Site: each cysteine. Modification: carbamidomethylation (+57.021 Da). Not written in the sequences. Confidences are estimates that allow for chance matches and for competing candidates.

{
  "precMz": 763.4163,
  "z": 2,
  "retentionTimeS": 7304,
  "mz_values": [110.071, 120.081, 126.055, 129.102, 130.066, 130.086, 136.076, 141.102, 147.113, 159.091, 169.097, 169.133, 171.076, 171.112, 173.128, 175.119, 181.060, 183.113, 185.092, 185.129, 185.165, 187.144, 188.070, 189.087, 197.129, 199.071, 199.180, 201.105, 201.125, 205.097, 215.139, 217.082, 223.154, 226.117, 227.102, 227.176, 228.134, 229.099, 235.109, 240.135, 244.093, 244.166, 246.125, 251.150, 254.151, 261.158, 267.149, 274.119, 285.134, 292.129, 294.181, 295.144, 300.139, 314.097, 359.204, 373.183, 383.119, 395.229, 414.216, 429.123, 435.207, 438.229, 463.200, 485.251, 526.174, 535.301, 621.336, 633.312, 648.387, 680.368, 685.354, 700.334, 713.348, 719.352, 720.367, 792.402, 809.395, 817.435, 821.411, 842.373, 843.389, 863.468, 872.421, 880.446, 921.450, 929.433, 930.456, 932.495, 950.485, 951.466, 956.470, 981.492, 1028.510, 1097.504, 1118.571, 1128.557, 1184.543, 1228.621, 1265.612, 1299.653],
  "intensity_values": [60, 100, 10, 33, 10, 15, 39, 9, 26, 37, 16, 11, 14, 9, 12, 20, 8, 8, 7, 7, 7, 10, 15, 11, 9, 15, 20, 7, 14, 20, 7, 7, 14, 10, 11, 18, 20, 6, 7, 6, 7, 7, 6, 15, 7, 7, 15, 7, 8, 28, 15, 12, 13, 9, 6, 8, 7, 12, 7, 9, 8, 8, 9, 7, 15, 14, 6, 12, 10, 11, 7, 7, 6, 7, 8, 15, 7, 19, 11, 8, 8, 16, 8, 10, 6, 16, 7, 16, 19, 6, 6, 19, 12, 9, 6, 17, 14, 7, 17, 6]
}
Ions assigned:
147.11	y1 +K
294.18	y2 +F
438.23	y4 +SG
700.33	y6 +FD
929.43	y8 +TQ
1028.51	y9 +V
1228.62	y11 +SL
1299.65	y12 +A
227.18	b2 +IL
129.10	y1-H2O
130.09	y1-NH3
199.18	a2
120.08	F immonium
Top candidate: ILASLVTQFDSGFK
Reliability: 99%
Mods: none; Molecular formula: C71H112N16O21; Calculated mass: 1524.8188 Da; Precursor mass error: -0.5 ppm; Bond coverage: 8 of 13; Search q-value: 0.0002; Protein: Symplekin (Sympk, Q80X82); Organism: Mus musculus; Precursor neutral mass: 1524.818 Da

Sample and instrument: This one is from Mus musculus. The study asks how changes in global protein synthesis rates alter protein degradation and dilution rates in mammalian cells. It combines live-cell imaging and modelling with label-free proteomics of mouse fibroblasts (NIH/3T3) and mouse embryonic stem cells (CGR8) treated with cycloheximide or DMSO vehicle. Protease: trypsin. Tandem mass spectra were obtained on Orbitrap Exploris 480 by means of HCD fragmentation.